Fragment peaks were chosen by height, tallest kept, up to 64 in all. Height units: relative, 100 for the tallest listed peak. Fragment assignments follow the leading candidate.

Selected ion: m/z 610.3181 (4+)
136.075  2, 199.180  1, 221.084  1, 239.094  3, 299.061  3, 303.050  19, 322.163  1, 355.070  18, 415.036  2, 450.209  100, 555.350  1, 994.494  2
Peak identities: none
Best candidate: no confident match

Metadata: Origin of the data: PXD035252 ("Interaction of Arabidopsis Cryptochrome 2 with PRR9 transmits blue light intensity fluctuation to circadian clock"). The analysed material came from Arabidopsis thaliana. Experimental condition: genotype: PRR9:PRR9-GFP transgenic; material: seedlings; treatment: blue light 40 µmol m-2 s-1; time: 5 h blue light from ZT0 (ZT5); medium: MS medium with 3% sucrose; extract: GFP-Trap immunoprecipitation of PRR9-GFP, on-bead trypsin digest. Digest: trypsin. MS/MS on Orbitrap Fusion Lumos, fragmentation by HCD.